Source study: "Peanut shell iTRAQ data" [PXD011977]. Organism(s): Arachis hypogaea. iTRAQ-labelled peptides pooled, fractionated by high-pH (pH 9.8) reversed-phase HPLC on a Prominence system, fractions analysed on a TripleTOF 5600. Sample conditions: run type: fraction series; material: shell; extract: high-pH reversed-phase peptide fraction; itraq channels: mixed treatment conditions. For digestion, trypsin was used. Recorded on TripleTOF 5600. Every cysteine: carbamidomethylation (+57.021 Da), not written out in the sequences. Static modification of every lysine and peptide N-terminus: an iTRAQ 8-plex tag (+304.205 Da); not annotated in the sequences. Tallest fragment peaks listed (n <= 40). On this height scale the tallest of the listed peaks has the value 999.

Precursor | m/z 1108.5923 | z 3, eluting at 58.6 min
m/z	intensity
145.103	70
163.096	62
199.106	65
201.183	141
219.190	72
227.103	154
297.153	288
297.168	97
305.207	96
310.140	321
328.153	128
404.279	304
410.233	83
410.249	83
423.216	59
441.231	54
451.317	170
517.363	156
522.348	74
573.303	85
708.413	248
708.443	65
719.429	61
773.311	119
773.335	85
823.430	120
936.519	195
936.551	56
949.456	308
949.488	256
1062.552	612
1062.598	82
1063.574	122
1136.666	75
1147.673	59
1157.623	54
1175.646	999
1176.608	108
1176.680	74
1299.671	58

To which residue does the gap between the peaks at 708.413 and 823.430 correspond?
For a gap of 115.017, the match is aspartate (D), with residue mass 115.027.

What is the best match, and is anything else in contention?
{"VISDDDLIPETIPAQLYSIIDGEAK": 0.99}

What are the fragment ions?
451.317 y1; 522.348 y2; 708.413 y4; 823.430 y5; 936.519 y6; 1136.666 y8; 404.279 b1; 517.363 b2; 719.429 b4; 949.488 b6; 1062.552 b7; 1175.646 b8; 1157.623 b8-H2O; 199.106 internal-PE-CO; 227.103 internal-PE; 297.153 internal-PAQ; 441.231 internal-IPET; 573.303 internal-PAQLY

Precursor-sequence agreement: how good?
The theoretical m/z is 1108.6076, which gives an error of -13.8 ppm.

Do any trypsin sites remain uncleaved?
There are none.